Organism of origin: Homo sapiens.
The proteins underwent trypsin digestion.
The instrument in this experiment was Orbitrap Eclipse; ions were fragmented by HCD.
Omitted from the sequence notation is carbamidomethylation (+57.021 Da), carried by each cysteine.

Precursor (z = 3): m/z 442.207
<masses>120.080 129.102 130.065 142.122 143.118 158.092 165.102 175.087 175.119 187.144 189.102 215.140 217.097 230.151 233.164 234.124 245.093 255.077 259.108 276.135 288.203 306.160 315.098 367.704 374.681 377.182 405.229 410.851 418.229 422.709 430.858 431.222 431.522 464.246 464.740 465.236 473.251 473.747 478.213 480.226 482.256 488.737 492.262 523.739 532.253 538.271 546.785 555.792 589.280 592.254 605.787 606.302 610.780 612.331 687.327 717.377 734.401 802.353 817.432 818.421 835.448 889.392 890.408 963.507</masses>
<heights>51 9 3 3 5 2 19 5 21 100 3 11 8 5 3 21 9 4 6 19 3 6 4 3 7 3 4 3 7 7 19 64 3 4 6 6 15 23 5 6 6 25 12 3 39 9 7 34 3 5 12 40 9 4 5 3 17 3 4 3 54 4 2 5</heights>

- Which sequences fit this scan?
  NFSDLRNGMDR
Match confidence: 99%

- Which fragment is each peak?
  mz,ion
120.08,immonium F
158.09,y1-NH3
175.12,y1
234.12,a2
245.09,b2-NH3
374.68,y6^2
422.71,y7-NH3^2
431.22,y7^2
478.21,y4
480.23,y8-NH3^2
488.74,y8^2
523.74,y9-NH3^2
532.25,y9^2
592.25,y5
605.79,y10^2
Apparently also in the isolation window: TLFQTKNSVMR [z=3] - b2 215.14, y2 306.16, y3 405.23, y4 492.26, y5 606.30, y6 734.40, y7 835.45, y8 963.51